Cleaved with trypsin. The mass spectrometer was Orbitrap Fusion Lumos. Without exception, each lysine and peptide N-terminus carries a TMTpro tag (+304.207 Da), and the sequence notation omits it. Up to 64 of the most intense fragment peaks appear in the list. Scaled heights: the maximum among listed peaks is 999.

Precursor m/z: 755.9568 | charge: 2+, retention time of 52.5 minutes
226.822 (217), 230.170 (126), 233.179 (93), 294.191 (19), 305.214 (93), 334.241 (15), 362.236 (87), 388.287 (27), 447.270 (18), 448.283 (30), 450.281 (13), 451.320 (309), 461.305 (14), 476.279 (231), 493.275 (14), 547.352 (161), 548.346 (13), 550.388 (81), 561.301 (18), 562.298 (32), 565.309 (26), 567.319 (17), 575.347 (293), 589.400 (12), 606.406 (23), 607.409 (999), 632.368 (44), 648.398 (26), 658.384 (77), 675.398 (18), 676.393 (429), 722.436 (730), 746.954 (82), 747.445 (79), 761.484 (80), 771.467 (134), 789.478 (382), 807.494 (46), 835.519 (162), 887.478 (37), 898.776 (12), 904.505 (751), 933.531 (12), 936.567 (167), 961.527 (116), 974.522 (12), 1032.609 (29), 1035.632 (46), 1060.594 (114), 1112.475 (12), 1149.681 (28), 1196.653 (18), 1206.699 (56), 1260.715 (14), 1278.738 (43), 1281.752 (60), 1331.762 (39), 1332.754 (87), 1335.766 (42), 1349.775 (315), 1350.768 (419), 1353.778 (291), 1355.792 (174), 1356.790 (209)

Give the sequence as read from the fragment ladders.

Neutral precursor mass: 1509.899 Da, from m/z 755.9568 at charge 2+.

From the C-terminus, the y series, with water plus one proton (19.018) as its origin:
y1 451.320: +432.302 = K(+304.21)
y2 550.388: +99.068 = V
y3 607.409: +57.021 = G
y4 722.436: +115.027 = possibly D
y5 835.519: +113.083 = L/I
y6 936.567: +101.048 = T
y7 1035.632: +99.065 = V
y8 1149.681: +114.049 = N
From: last y ion; to: whole peptide (MH+); difference: 361.23 = G with the terminal +304.21

The b series is read from the N-terminus and starts from a proton (1.007):
b1 362.236: +361.229 = G with the terminal +304.21
b2 476.279: +114.043 = N
b3 575.347: +99.068 = V
b4 676.393: +101.046 = T
b5 789.478: +113.085 = L/I
b6 904.505: +115.027 = possibly D
b7 961.527: +57.022 = G
b8 1060.594: +99.067 = V
End of the b ladder to MH+ - H2O: 432.30 = K(+304.21)

What the steps support is GNVTL<115.027>GVK; they leave the rest open. L = Leu or Ile.

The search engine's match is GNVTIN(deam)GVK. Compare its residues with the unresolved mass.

The gap of 115.027 is N(deam), calculated 115.027.
The peptide's calculated mass is 1509.901 Da.

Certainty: almost certain
Fragment assignments:
305.214	cleaved tag
334.241	a1
362.236	b1
448.283	a2
451.320	y1
476.279	b2
547.352	a3
550.388	y2
575.347	b3
589.400	y3-H2O
607.409	y3
648.398	a4
658.384	b4-H2O
676.393	b4
722.436	y4
746.954	precursor-H2O^2
747.445	precursor-NH3^2
761.484	a5
771.467	b5-H2O
789.478	b5
835.519	y5
887.478	b6-NH3
904.505	b6
933.531	a7
936.567	y6
961.527	b7
1035.632	y7
1060.594	b8
1149.681	y8